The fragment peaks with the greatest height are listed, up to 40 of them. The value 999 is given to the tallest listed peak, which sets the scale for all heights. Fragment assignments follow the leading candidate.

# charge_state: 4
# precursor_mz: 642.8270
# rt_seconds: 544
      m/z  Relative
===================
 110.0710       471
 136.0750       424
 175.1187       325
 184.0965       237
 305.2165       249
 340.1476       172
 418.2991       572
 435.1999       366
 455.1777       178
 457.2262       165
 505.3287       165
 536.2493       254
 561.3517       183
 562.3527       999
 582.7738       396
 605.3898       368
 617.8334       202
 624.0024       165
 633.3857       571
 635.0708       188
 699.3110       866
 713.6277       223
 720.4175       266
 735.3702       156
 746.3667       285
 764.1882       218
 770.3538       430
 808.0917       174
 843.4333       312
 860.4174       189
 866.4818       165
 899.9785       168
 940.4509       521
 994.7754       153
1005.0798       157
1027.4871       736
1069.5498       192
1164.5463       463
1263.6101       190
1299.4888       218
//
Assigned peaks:
* 175.1187 = y1 +R
* 435.1999 = y3 +ME
* 536.2493 = y4 +T
* 699.3110 = y5 +Y
* 770.3538 = y6 +A
* 940.4509 = y8 +GL
* 1027.4871 = y9 +S
* 1164.5463 = y10 +H
* 582.7738 = y10++
* 1263.6101 = y11 +V
* 746.3667 = y13++ +DI
* 860.4174 = y14++ +K[+100.0160]
* 418.2991 = b1 +[+304.2071]-I
* 505.3287 = b2 +S
* 562.3527 = b3 +G
* 633.3857 = b4 +A
* 720.4175 = b5 +S
* 843.4333 = b13++
* 899.9785 = b14++ +L
* 624.0024 = b15+++ +A
* 605.3898 = a4
* 457.2262 = internal K[+100.0160]DI
* 110.0710 = Imm-H
* 136.0750 = Imm-Y
* 305.2165 = cleaved tag
Candidate: [+304.2071]-ISGASEK[+100.0160]DIVHSGLAYTMER
Probability: 0.90
Mods: a TMTpro tag on the N-terminus and succinylation on K7
Calculated mass: 2567.2862 Da
Share of listed intensity explained: 78%
Protein match: Glutamate dehydrogenase 1, mitochondrial (GLUD1, P00367)
Observed mass: 2567.279 Da

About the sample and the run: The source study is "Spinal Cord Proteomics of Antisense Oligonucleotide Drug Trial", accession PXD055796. The sample was taken from Homo sapiens. Conditions of this sample: run type: fraction series; material: spinal cord tissue; extract: high-pH reversed-phase peptide fraction; fraction: 60. The digest was prepared with trypsin. Spectra were acquired by HCD fragmentation; the instrument was Orbitrap Astral.